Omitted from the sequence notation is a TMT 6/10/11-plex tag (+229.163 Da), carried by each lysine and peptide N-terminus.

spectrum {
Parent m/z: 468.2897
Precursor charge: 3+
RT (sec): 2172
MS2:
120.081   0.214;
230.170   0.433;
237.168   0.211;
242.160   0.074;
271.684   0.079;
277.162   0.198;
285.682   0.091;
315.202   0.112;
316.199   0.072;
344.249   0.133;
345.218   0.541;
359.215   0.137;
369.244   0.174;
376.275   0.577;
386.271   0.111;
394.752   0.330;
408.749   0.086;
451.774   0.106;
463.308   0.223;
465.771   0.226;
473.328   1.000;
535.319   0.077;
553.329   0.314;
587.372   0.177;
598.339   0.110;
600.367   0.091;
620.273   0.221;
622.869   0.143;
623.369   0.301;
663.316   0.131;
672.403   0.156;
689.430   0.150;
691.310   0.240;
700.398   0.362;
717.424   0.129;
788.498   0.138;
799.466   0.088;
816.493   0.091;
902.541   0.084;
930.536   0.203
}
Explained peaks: [(376.275, "y1 +K"), (473.328, "y2 +P"), (237.168, "y2++"), (587.372, "y3 +N"), (386.271, "b1 +R"), (285.682, "b3++ +PS"), (717.424, "b4 +F"), (359.215, "b4++"), (816.493, "b5 +V"), (408.749, "b5++"), (930.536, "b6 +N"), (465.771, "b6++"), (553.329, "b3-NH3"), (700.398, "b4-NH3"), (799.466, "b5-NH3"), (689.430, "a4"), (788.498, "a5"), (902.541, "a6"), (120.081, "imm(F)"), (230.170, "whole tag")]
Candidate peptides:
* RPSFVNPK - very strong
Modified residues: only the fixed ones
Elemental formula: C59[13C]8H109N15[15N]2O15
Error: -1.8 ppm
Matched intensity: 58%
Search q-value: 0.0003
Measured neutral mass: 1401.847 Da

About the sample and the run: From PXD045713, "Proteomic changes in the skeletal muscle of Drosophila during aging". The sample is from Drosophila melanogaster. Conditions of this sample: run type: fraction series; strain: w1118; material: thorax (skeletal muscle), male; mixed conditions: age 1 week and 8 weeks; fraction: 4. The protease used was trypsin. The peptide ions were fragmented by HCD; the mass spectrometer was Orbitrap Fusion.